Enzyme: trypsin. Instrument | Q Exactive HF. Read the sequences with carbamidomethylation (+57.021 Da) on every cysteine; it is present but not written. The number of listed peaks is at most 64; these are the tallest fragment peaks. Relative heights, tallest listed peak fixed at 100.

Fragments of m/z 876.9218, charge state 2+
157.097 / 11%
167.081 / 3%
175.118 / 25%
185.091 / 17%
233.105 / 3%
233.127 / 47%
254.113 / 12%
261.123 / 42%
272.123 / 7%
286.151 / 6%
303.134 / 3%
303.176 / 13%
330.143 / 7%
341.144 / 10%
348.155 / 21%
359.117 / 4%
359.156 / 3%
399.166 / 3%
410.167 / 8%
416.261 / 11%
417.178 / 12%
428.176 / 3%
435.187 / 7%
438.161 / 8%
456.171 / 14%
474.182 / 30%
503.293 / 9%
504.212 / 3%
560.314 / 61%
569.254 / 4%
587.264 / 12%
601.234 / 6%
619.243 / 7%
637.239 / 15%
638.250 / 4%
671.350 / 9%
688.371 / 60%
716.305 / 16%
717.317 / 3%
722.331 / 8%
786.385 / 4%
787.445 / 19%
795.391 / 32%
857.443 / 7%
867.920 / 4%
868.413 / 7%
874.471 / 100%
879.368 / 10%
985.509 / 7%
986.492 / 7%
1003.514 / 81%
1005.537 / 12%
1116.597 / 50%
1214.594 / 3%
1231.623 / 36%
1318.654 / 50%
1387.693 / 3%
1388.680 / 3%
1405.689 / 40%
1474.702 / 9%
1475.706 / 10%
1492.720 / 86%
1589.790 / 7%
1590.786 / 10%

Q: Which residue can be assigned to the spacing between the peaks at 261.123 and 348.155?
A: gap=87.032; residue=serine (S); residue mass=87.032

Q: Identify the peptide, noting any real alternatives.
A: YPSSSDLESVQGSLQR 0.99

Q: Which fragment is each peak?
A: [(175.118, "y1"), (303.176, "y2"), (416.261, "y3"), (503.293, "y4"), (560.314, "y5"), (688.371, "y6"), (787.445, "y7"), (874.471, "y8"), (1003.514, "y9"), (1116.597, "y10"), (1231.623, "y11"), (1318.654, "y12"), (1405.689, "y13"), (1492.720, "y14"), (795.391, "y15 2+"), (261.123, "b2"), (348.155, "b3"), (435.187, "b4"), (637.239, "b6"), (879.368, "b8"), (286.151, "y2-NH3"), (671.350, "y6-NH3"), (857.443, "y8-NH3"), (985.509, "y9-H2O"), (986.492, "y9-NH3"), (1214.594, "y11-NH3"), (1474.702, "y14-H2O"), (1475.706, "y14-NH3"), (786.385, "y15-H2O 2+"), (330.143, "b3-H2O"), (417.178, "b4-H2O"), (504.212, "b5-H2O"), (233.127, "a2"), (867.920, "precursor-H2O 2+"), (868.413, "precursor-NH3 2+"), (157.097, "internal PS-CO"), (167.081, "internal PS-H2O"), (185.091, "internal PS"), (254.113, "internal PSS-H2O"), (272.123, "internal PSS"), (359.156, "internal PSSS"), (474.182, "internal PSSSD"), (587.264, "internal PSSSDL")]

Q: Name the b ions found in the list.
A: b2, b3, b4, b6 and b8.

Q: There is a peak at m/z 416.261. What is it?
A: The ion y3 accounts for m/z 416.261: the last 3 residues (LQR), charge 1+.

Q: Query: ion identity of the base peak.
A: The ion y8 gives the peak at m/z 874.471; it corresponds to the last 8 residues (SVQGSLQR), charge 1+.

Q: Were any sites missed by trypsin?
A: No missed sites.